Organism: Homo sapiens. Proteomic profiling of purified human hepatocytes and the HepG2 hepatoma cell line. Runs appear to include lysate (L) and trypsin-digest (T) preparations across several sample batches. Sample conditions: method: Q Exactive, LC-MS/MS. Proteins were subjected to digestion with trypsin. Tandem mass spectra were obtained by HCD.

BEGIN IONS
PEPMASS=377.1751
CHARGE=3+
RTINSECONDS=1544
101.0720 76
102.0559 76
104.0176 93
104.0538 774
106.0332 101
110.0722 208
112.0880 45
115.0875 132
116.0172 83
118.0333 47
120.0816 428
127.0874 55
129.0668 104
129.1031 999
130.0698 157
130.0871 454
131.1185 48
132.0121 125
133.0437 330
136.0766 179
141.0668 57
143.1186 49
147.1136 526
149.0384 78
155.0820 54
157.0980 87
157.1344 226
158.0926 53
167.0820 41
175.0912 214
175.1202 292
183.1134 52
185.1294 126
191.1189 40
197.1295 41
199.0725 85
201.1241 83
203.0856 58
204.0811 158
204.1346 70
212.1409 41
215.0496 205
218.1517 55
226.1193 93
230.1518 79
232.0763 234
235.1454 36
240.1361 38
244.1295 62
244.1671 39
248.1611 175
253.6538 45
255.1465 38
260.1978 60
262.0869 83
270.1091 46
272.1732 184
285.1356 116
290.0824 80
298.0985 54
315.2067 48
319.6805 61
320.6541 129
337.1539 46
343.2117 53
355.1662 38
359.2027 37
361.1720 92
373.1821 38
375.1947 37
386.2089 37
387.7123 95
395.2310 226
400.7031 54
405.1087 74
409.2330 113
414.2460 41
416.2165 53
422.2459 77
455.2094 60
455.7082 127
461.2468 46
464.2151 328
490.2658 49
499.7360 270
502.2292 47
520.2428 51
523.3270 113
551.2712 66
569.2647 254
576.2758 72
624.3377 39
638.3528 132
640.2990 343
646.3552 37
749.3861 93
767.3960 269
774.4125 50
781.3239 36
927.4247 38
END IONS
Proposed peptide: MAC[Carbamidomethyl]EDKFTK, very high
PTMs: carbamidomethylation on C3
Chemical formula: C47H76N12O16S2
Calculated mass: 1128.4944 Da
Precursor mass error: +8.0 ppm
Bonds covered: 8 of 8
Taxon: Homo sapiens
Measured neutral mass: 1128.503 Da
Fragment matches:
y1-H2O: 129.1031
imm. M: 104.0538
y1: 147.1136
y1-NH3: 130.0871
imm. F: 120.0816
imm. C(cam): 133.0437
y7++: 464.2151
y8++: 499.7360
y6: 767.3960
y3: 395.2310
a2: 175.0912
y2: 248.1611
y5: 638.3528
y7-NH3++: 455.7082
y4: 523.3270
y6-H2O: 749.3861
y2-H2O: 230.1518
imm. E: 102.0559
internal C[Carbamidomethyl]ED: 405.1087
y5++: 319.6805
y7-H2O++: 455.2094
b2: 203.0856
internal EDKF: 520.2428
y4-NH3++: 253.6538
y7: 927.4247
y6-H2O++: 375.1947